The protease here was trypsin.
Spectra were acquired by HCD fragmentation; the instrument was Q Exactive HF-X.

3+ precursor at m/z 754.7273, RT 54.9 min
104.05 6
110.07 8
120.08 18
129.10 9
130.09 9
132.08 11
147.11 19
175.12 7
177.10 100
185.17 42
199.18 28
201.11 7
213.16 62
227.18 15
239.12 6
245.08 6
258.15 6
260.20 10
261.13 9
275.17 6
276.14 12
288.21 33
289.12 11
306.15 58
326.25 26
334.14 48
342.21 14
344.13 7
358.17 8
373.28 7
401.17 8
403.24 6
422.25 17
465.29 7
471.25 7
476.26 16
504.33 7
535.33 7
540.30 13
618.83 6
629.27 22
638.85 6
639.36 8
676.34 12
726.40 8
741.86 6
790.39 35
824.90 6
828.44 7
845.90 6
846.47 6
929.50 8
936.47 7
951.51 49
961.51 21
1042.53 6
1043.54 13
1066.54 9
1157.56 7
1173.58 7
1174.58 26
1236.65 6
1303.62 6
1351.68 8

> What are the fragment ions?
175.12 y1
288.21 y2
403.24 y3
540.30 y4
726.40 y6
951.51 y8
476.26 y8(2+)
1066.54 y9
1236.65 y11
618.83 y11(2+)
1351.68 y12
676.34 y12(2+)
741.86 y13(2+)
790.39 y14(2+)
213.16 b2
326.25 b3
845.90 y15-H2O(2+)
185.17 a2
342.21 int. ILD
344.13 int. PMN[+0.9840]
358.17 int. LDE
401.17 int. N[+0.9840]GLD
471.25 int. ILDE
629.27 int. PMN[+0.9840]GLD
104.05 Imm-M
110.07 Imm-H

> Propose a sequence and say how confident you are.
LVILDEPMN[+0.9840]GLDPQSVHDLR [almost certain]

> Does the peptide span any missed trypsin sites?
It has none.

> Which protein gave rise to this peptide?
ATP-binding cassette domain-containing protein (KII88_05010, A0AB35FYW3, Leuconostoc gelidum), residues 152 to 171 (other genes whose proteins hold it: 1).

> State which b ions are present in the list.
b2 and b3.